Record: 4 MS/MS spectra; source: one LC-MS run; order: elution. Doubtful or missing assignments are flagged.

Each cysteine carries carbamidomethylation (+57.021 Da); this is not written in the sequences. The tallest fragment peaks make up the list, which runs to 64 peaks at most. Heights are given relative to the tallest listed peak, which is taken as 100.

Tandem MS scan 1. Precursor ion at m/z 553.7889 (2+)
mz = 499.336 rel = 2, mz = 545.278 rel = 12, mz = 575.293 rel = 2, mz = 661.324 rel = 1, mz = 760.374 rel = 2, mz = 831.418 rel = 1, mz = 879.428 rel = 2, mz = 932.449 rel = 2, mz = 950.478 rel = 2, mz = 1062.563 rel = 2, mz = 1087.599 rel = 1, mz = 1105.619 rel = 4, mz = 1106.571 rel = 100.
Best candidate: RAAFEQGATR, probability 99%
Marked peaks:
mz = 499.336 rel = 2 id = ?, mz = 545.278 rel = 12 id = prec-NH3 2+, mz = 575.293 rel = 2 id = b5, mz = 661.324 rel = 1 id = y6, mz = 760.374 rel = 2 id = b7, mz = 831.418 rel = 1 id = b8, mz = 879.428 rel = 2 id = y8, mz = 932.449 rel = 2 id = b9, mz = 950.478 rel = 2 id = y9, mz = 1062.563 rel = 2 id = ?, mz = 1087.599 rel = 1 id = ?, mz = 1105.619 rel = 4 id = ?, mz = 1106.571 rel = 100 id = prec.

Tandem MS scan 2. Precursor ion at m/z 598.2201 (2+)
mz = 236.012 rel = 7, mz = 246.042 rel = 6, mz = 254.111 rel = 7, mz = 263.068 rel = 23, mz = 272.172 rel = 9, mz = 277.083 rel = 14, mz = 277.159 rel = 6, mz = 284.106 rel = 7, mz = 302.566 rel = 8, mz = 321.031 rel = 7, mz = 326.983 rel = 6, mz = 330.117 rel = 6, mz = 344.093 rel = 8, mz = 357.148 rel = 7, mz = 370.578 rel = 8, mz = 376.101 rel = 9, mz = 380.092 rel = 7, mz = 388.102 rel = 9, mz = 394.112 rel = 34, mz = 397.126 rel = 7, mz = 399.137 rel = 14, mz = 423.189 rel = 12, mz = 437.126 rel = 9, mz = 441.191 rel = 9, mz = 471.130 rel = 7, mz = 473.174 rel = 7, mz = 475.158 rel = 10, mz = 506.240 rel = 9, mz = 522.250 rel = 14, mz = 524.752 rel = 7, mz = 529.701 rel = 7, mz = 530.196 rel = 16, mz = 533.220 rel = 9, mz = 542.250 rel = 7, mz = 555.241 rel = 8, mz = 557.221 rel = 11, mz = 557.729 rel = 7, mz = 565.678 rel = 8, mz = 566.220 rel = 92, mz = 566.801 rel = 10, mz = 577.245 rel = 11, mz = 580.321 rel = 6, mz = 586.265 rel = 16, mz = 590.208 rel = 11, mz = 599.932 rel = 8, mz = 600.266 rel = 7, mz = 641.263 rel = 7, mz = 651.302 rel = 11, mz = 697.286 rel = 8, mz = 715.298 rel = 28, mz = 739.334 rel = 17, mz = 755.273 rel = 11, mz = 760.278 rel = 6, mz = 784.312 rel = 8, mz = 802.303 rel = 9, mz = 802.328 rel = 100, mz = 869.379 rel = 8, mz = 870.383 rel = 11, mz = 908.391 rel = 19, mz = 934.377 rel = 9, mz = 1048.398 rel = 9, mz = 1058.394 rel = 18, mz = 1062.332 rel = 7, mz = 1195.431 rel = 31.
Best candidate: M[Oxidation]DMSEYM[Oxidation]EK, probability 99%
Marked peaks:
mz = 236.012 rel = 7 id = ?, mz = 246.042 rel = 6 id = ?, mz = 254.111 rel = 7 id = ?, mz = 263.068 rel = 23 id = b2, mz = 272.172 rel = 9 id = ?, mz = 277.083 rel = 14 id = ?, mz = 277.159 rel = 6 id = ?, mz = 284.106 rel = 7 id = ?, mz = 302.566 rel = 8 id = ?, mz = 321.031 rel = 7 id = ?, mz = 326.983 rel = 6 id = ?, mz = 330.117 rel = 6 id = ?, mz = 344.093 rel = 8 id = ?, mz = 357.148 rel = 7 id = ?, mz = 370.578 rel = 8 id = ?, mz = 376.101 rel = 9 id = b3-H2O, mz = 380.092 rel = 7 id = ?, mz = 388.102 rel = 9 id = ?, mz = 394.112 rel = 34 id = b3, mz = 397.126 rel = 7 id = ?, mz = 399.137 rel = 14 id = ?, mz = 423.189 rel = 12 id = y3, mz = 437.126 rel = 9 id = ?, mz = 441.191 rel = 9 id = ?, mz = 471.130 rel = 7 id = ?, mz = 473.174 rel = 7 id = ?, mz = 475.158 rel = 10 id = ?, mz = 506.240 rel = 9 id = ?, mz = 522.250 rel = 14 id = ?, mz = 524.752 rel = 7 id = ?, mz = 529.701 rel = 7 id = ?, mz = 530.196 rel = 16 id = ?, mz = 533.220 rel = 9 id = ?, mz = 542.250 rel = 7 id = ?, mz = 555.241 rel = 8 id = ?, mz = 557.221 rel = 11 id = ?, mz = 557.729 rel = 7 id = ?, mz = 565.678 rel = 8 id = ?, mz = 566.220 rel = 92 id = prec-CH4SO 2+, mz = 566.801 rel = 10 id = ?, mz = 577.245 rel = 11 id = ?, mz = 580.321 rel = 6 id = ?, mz = 586.265 rel = 16 id = y4, mz = 590.208 rel = 11 id = ?, mz = 599.932 rel = 8 id = ?, mz = 600.266 rel = 7 id = ?, mz = 641.263 rel = 7 id = ?, mz = 651.302 rel = 11 id = y5-CH4SO, mz = 697.286 rel = 8 id = y5-H2O, mz = 715.298 rel = 28 id = y5, mz = 739.334 rel = 17 id = ?, mz = 755.273 rel = 11 id = ?, mz = 760.278 rel = 6 id = ?, mz = 784.312 rel = 8 id = y6-H2O, mz = 802.303 rel = 9 id = ?, mz = 802.328 rel = 100 id = y6, mz = 869.379 rel = 8 id = ?, mz = 870.383 rel = 11 id = ?, mz = 908.391 rel = 19 id = ?, mz = 934.377 rel = 9 id = ?, mz = 1048.398 rel = 9 id = y8, mz = 1058.394 rel = 18 id = ?, mz = 1062.332 rel = 7 id = ?, mz = 1195.431 rel = 31 id = prec.

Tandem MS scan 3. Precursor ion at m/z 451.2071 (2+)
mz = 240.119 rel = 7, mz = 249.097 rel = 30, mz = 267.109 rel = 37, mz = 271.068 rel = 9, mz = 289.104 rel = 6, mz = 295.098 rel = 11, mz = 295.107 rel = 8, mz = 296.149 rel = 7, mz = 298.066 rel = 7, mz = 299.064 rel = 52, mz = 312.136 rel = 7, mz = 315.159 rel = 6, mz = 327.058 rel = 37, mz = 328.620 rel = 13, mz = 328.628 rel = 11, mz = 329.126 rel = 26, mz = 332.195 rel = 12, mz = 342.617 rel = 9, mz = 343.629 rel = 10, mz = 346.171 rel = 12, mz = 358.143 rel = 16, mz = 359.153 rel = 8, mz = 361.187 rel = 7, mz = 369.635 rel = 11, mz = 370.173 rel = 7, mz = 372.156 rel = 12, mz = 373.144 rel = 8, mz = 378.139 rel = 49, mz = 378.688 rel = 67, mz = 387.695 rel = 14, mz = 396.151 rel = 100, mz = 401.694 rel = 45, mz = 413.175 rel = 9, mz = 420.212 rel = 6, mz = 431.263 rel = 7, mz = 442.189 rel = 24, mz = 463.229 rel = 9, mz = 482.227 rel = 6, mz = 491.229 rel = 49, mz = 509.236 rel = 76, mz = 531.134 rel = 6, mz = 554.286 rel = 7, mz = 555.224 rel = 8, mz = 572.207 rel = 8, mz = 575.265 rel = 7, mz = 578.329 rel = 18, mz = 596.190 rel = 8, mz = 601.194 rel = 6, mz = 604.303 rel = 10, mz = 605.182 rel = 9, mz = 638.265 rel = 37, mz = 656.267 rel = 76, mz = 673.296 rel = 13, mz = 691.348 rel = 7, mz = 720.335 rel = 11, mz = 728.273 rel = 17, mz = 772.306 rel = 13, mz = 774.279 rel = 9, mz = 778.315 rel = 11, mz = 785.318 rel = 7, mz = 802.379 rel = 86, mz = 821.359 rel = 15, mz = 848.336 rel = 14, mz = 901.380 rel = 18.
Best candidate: EHEIM[Oxidation]QV, probability 98%
Marked peaks:
mz = 240.119 rel = 7 id = ?, mz = 249.097 rel = 30 id = b2-H2O, mz = 267.109 rel = 37 id = b2, mz = 271.068 rel = 9 id = ?, mz = 289.104 rel = 6 id = ?, mz = 295.098 rel = 11 id = ?, mz = 295.107 rel = 8 id = ?, mz = 296.149 rel = 7 id = ?, mz = 298.066 rel = 7 id = ?, mz = 299.064 rel = 52 id = ?, mz = 312.136 rel = 7 id = ?, mz = 315.159 rel = 6 id = ?, mz = 327.058 rel = 37 id = ?, mz = 328.620 rel = 13 id = ?, mz = 328.628 rel = 11 id = ?, mz = 329.126 rel = 26 id = ?, mz = 332.195 rel = 12 id = ?, mz = 342.617 rel = 9 id = ?, mz = 343.629 rel = 10 id = ?, mz = 346.171 rel = 12 id = ?, mz = 358.143 rel = 16 id = ?, mz = 359.153 rel = 8 id = ?, mz = 361.187 rel = 7 id = ?, mz = 369.635 rel = 11 id = ?, mz = 370.173 rel = 7 id = ?, mz = 372.156 rel = 12 id = ?, mz = 373.144 rel = 8 id = ?, mz = 378.139 rel = 49 id = b3-H2O, mz = 378.688 rel = 67 id = ?, mz = 387.695 rel = 14 id = ?, mz = 396.151 rel = 100 id = b3, mz = 401.694 rel = 45 id = ?, mz = 413.175 rel = 9 id = ?, mz = 420.212 rel = 6 id = ?, mz = 431.263 rel = 7 id = ?, mz = 442.189 rel = 24 id = ?, mz = 463.229 rel = 9 id = ?, mz = 482.227 rel = 6 id = ?, mz = 491.229 rel = 49 id = b4-H2O, mz = 509.236 rel = 76 id = b4, mz = 531.134 rel = 6 id = ?, mz = 554.286 rel = 7 id = ?, mz = 555.224 rel = 8 id = ?, mz = 572.207 rel = 8 id = ?, mz = 575.265 rel = 7 id = ?, mz = 578.329 rel = 18 id = ?, mz = 596.190 rel = 8 id = ?, mz = 601.194 rel = 6 id = ?, mz = 604.303 rel = 10 id = ?, mz = 605.182 rel = 9 id = ?, mz = 638.265 rel = 37 id = b5-H2O, mz = 656.267 rel = 76 id = b5, mz = 673.296 rel = 13 id = ?, mz = 691.348 rel = 7 id = ?, mz = 720.335 rel = 11 id = b6-CH4SO, mz = 728.273 rel = 17 id = ?, mz = 772.306 rel = 13 id = ?, mz = 774.279 rel = 9 id = ?, mz = 778.315 rel = 11 id = ?, mz = 785.318 rel = 7 id = ?, mz = 802.379 rel = 86 id = ?, mz = 821.359 rel = 15 id = ?, mz = 848.336 rel = 14 id = ?, mz = 901.380 rel = 18 id = ?.

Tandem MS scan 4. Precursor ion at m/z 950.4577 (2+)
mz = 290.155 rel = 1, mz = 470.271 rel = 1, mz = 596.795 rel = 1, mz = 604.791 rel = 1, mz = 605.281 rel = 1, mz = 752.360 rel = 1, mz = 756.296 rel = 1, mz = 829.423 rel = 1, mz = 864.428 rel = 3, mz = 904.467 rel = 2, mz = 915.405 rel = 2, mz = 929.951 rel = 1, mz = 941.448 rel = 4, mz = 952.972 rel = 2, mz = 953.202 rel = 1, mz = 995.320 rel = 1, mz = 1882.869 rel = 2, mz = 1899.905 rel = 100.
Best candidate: GDRPERPREDFGAQAQA, probability 60%
Marked peaks:
mz = 290.155 rel = 1 id = ?, mz = 470.271 rel = 1 id = ?, mz = 596.795 rel = 1 id = ?, mz = 604.791 rel = 1 id = b10 2+, mz = 605.281 rel = 1 id = ?, mz = 752.360 rel = 1 id = ?, mz = 756.296 rel = 1 id = ?, mz = 829.423 rel = 1 id = ?, mz = 864.428 rel = 3 id = y15 2+, mz = 904.467 rel = 2 id = ?, mz = 915.405 rel = 2 id = ?, mz = 929.951 rel = 1 id = ?, mz = 941.448 rel = 4 id = prec-H2O 2+, mz = 952.972 rel = 2 id = ?, mz = 953.202 rel = 1 id = ?, mz = 995.320 rel = 1 id = ?, mz = 1882.869 rel = 2 id = ?, mz = 1899.905 rel = 100 id = prec.

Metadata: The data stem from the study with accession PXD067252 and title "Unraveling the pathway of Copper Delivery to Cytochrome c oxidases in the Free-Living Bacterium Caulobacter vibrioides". Source species: Caulobacter vibrioides NA1000. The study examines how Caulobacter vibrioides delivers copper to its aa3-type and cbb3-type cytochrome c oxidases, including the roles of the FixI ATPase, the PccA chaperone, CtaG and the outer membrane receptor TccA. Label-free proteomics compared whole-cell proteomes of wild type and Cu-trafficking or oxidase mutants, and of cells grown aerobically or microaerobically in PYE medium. Experimental condition: strain: NA1000; material: whole cells. Protease: trypsin. MS used: timsTOF Pro.